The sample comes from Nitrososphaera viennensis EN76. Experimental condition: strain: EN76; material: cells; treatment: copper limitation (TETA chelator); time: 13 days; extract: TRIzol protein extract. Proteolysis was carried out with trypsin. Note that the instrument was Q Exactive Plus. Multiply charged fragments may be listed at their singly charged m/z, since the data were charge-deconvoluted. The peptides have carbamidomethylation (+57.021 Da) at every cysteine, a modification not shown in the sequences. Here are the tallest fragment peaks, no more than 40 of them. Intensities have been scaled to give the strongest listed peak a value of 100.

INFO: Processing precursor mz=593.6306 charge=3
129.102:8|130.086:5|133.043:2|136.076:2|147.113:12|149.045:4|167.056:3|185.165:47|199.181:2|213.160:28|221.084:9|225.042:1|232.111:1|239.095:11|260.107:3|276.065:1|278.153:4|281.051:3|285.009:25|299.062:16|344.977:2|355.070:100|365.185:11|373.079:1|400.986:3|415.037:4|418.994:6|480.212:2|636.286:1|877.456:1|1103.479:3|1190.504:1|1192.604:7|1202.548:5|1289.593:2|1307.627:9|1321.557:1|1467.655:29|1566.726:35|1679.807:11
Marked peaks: {"129.102": "y1-H2O", "130.086": "y1-NH3", "133.043": "immonium C(cam)", "147.113": "y1", "185.165": "a2", "213.160": "b2", "232.111": "int(VC-CO)", "260.107": "int(VC)", "276.065": "int(CD)", "278.153": "y2", "365.185": "y3", "480.212": "y4", "877.456": "y8", "1192.604": "y11", "1307.627": "y12", "1467.655": "y13", "1566.726": "y14", "1679.807": "y15"}
Putative peptide: VLVCDSIDRAGIDSMK
Certainty: 0.99
Elemental formula: C73H127N21O26S2
Mass error: -0.2 ppm
Intensity explained: 51%
Bond coverage: 10 of 15
From protein: 2-hydroxyacid dehydrogenase (NVIE_016370, A0A060HH33)
Position in protein: 10-25
Measured neutral mass: 1777.870 Da
Order taken from the database: S6-D8, R9-I12